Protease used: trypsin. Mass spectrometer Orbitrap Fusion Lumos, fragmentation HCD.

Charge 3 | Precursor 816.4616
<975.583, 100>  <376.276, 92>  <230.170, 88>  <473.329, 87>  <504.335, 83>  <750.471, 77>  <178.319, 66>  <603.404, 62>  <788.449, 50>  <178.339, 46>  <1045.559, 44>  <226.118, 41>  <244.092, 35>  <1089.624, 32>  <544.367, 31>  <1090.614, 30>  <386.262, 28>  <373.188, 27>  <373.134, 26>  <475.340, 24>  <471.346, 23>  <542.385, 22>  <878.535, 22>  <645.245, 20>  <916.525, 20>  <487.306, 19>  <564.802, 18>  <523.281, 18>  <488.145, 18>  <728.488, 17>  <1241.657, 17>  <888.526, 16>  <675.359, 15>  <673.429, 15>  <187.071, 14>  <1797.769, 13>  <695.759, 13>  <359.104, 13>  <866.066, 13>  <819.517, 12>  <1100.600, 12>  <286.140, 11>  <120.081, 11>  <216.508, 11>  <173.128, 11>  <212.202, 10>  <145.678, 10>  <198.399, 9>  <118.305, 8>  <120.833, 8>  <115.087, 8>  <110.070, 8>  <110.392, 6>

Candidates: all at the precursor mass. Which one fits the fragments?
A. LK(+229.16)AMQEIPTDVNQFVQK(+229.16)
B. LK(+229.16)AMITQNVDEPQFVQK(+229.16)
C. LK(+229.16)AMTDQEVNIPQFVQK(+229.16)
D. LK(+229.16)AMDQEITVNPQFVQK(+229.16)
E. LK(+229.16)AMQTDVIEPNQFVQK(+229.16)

Best fit: D

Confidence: 99%
Peak assignments:
376.276,y1
504.335,y2
603.404,y3
750.471,y4
878.535,y5
975.583,y6
1089.624,y7
471.346,b2
542.385,b3
673.429,b4
788.449,b5
916.525,b6
1045.559,b7
523.281,b7^2
487.306,y2-NH3
226.118,int. PQ
244.092,int. DQ
373.134,int. DQE
373.188,int. PQF
120.081,imm F
230.170,intact tag